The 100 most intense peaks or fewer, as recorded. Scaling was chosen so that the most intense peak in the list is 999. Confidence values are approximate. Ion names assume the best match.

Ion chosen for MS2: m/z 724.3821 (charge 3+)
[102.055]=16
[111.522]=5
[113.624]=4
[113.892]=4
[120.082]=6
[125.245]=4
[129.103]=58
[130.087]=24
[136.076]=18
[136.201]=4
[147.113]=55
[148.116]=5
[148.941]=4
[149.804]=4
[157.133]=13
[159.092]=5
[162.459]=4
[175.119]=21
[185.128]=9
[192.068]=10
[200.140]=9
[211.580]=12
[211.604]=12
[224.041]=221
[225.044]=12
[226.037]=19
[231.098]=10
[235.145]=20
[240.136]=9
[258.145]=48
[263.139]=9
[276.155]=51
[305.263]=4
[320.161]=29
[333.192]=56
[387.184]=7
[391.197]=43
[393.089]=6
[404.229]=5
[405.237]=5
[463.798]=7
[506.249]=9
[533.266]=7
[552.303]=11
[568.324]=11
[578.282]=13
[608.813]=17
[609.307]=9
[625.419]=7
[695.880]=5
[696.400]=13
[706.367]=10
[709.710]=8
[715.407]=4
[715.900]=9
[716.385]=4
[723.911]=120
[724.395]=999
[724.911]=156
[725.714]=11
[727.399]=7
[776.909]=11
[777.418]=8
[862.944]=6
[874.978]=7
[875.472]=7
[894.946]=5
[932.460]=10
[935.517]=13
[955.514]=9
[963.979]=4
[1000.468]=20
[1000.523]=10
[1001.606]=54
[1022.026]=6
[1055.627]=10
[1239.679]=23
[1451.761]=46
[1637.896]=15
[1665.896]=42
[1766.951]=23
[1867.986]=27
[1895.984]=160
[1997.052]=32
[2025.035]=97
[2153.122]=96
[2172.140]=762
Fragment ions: {"147.113": "y1", "276.155": "y2", "506.249": "y4", "932.460": "y8", "608.813": "y11²⁺", "955.514": "b8", "1239.679": "b11", "1451.761": "b13", "776.909": "b14²⁺", "1665.896": "b15", "1766.951": "b16", "1895.984": "b17", "2025.035": "b18", "129.103": "y1-H2O", "130.087": "y1-NH3", "258.145": "y2-H2O", "387.184": "y3-H2O", "200.140": "a2", "1637.896": "a15", "1867.986": "a17", "102.055": "imm(E)", "148.116": "y1 13C"}
Suggested sequence: NIREITVEAGRPDTITEEK (confidence 90%)
PTMs: none
Elemental formula: C91H155N27O34
Theoretical neutral mass: 2170.1230 Da
Error: +0.7 ppm
Intensity explained: 20%
From protein: Oxygen-independent coproporphyrinogen-III oxidase-like protein HemZ (hemZ, Q796V8)
Location: 260-278
Species: Bacillus subtilis
Measured neutral mass: 2170.124 Da
Order taken from the database: N1-E8, A9-R11, P12-D13

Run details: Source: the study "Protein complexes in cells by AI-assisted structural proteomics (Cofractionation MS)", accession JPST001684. Taxonomy: Bacillus subtilis subsp. subtilis str. 168. Sample conditions: strain: 168. Enzymatic digestion was performed using trypsin. Source instrument: Q Exactive.